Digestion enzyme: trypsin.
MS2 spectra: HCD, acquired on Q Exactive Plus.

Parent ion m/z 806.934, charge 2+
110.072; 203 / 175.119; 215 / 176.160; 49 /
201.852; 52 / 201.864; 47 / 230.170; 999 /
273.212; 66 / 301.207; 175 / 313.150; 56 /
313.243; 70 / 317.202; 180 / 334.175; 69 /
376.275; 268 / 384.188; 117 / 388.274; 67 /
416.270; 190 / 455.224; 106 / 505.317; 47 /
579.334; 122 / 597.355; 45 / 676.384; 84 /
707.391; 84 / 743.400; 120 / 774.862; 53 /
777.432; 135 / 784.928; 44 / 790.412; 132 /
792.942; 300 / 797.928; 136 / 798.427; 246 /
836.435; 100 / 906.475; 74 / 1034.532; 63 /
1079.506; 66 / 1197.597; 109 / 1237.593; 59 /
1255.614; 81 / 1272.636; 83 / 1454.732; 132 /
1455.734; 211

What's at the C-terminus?
That is lysine (K).

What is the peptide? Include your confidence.
1. (tmt)-SVYQETGNEK(tmt), probability 0.99

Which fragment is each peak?
230.170  whole tag
317.202  b1
376.275  y1
388.274  a2
416.270  b2
505.317  y2
579.334  b3
676.384  y4
707.391  b4
777.432  y5
797.928  parent-H2O++
798.427  parent-NH3++
836.435  b5
906.475  y6
1034.532  y7
1197.597  y8
1237.593  b9

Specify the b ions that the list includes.
b1, b2, b3, b4, b5 and b9.

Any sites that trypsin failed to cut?
No site was missed.

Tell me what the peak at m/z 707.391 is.
The peak at m/z 707.391 is the ion b4, which here means the first 4 residues (SVYQ), charge 1+.

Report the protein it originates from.
Uncharacterized protein (E8L03_19600, A0ABX6NJZ6), residues 169 to 178; it is shared, with other genes numbering 1.